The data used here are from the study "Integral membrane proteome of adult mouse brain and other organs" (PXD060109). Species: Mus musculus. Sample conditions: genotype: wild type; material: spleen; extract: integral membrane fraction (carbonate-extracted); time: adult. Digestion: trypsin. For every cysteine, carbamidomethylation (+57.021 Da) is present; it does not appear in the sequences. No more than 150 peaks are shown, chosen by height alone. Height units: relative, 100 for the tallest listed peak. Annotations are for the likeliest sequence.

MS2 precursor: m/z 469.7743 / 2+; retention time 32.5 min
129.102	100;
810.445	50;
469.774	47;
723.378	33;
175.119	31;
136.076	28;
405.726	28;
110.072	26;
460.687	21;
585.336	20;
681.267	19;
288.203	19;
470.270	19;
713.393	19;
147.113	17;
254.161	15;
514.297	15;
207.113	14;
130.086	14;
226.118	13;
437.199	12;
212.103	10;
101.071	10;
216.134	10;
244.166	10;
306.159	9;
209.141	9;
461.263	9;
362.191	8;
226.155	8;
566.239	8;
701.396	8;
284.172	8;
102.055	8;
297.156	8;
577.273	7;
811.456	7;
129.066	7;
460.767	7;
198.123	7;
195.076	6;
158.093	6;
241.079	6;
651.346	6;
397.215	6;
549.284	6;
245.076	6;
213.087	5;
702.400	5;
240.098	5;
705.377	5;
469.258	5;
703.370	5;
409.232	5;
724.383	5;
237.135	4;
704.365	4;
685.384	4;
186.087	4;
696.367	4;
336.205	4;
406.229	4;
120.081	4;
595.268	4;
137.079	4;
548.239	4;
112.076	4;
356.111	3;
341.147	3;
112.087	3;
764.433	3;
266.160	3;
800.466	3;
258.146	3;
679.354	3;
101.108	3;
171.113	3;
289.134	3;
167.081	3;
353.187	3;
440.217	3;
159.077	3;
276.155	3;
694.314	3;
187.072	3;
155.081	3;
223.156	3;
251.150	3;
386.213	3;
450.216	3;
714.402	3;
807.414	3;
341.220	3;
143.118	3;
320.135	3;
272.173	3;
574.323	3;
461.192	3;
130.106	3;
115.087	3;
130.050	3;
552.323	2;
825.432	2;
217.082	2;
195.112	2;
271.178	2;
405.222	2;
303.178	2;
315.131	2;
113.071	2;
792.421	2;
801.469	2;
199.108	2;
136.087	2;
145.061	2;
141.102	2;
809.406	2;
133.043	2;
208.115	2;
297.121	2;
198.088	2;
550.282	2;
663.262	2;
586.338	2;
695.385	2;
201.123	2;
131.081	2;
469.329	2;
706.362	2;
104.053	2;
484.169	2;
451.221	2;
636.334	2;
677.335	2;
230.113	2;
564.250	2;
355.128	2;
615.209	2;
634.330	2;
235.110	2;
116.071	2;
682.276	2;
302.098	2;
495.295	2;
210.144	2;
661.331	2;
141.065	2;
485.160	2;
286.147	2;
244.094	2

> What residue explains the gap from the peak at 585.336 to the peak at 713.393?
Gap of 128.057 observed, consistent with residue mass 128.059 for glutamine (Q).

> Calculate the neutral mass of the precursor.
937.534 Da, found by subtracting 1.00728 from the m/z and multiplying the difference by 2.

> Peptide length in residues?
The peptide is 8 residues long.

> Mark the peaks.
175.119 -> y1 +R | 288.203 -> y2 +L | 514.297 -> y4 +PE | 585.336 -> y5 +A | 713.393 -> y6 +Q | 810.445 -> y7 +P | 405.726 -> y7²⁺ | 226.155 -> b2 +KP | 651.346 -> b6 | 764.433 -> b7 +L | 158.093 -> y1-NH3 | 271.178 -> y2-NH3 | 695.385 -> y6-H2O | 696.367 -> y6-NH3 | 397.215 -> y7-NH3²⁺ | 336.205 -> b3-H2O | 101.108 -> a1 | 460.767 -> p-H2O²⁺ | 461.263 -> p-NH3²⁺ | 469.774 -> p²⁺ | 297.156 -> int PQA | 636.334 -> int PQAPEL | 101.071 -> Imm-Q | 102.055 -> Imm-E | 112.087 -> Imm-R-NH3 | 406.229 -> y7²⁺ isotope | 586.338 -> y5 isotope | 714.402 -> y6 isotope | 811.456 -> y7 isotope

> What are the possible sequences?
#1 KPQAPELR, probability 0.99

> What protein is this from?
T-cell surface glycoprotein CD8 alpha chain (Cd8a, P01731), residues 28 to 35 (shared; other genes: 1).

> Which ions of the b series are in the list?
b2, b6 and b7.

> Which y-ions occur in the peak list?
y1, y2, y4, y5, y6 and y7.

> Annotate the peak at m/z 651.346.
At m/z 651.346 the ion is b6, which denotes the first 6 residues (KPQAPE), charge 1+.